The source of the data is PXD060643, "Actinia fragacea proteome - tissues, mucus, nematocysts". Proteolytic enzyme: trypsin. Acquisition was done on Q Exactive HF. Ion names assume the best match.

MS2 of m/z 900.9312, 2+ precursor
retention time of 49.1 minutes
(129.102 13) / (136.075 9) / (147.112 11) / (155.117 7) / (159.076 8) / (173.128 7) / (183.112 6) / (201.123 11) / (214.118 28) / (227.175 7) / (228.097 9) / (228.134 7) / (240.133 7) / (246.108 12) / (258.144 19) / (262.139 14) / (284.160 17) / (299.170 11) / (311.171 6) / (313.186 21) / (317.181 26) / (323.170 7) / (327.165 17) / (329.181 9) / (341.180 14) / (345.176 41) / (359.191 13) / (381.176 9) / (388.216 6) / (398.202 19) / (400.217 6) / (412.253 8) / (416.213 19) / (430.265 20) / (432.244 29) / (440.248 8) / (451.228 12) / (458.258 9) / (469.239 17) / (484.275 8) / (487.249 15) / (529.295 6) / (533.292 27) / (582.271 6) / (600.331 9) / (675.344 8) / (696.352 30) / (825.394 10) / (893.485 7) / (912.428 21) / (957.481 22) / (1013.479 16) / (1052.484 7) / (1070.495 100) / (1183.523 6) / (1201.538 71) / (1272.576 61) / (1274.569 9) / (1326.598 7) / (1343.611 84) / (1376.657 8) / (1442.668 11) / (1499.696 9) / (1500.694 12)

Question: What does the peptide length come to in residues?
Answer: 18 residues long.

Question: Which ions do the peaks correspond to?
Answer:
mz,ion
129.102,y1-H2O
136.075,immonium Y
147.112,y1
159.076,int. TG
173.128,a2
183.112,b2-H2O
201.123,b2
228.097,int. STG-H2O
228.134,int. GVA
240.133,int. TGV-H2O
246.108,int. STG
258.144,int. TGV
262.139,y2
284.160,b3-H2O
299.170,int. GVAA
329.181,int. TGVA
341.180,b4-H2O
345.176,int. STGV
359.191,b4
430.265,a5
432.244,y4
440.248,b5-H2O
458.258,b5
529.295,b6
533.292,y5
600.331,b7
696.352,y6
825.394,y7
912.428,y8
1013.479,y9
1052.484,y10-H2O
1070.495,y10
1183.523,y11-H2O
1201.538,y11
1272.576,y12
1343.611,y13
1442.668,y14
1499.696,y15
1500.694,y15 iso1

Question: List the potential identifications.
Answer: ISTGVAAMGTSEYTGLDK (prob. 90%)

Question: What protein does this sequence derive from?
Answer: Sorting nexin (LOC116301225, A0A6P8IHR3, Actinia tenebrosa), residues 245 to 262.

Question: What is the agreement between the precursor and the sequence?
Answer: Theoretical m/z = 900.9378, thus error = -7.4 ppm.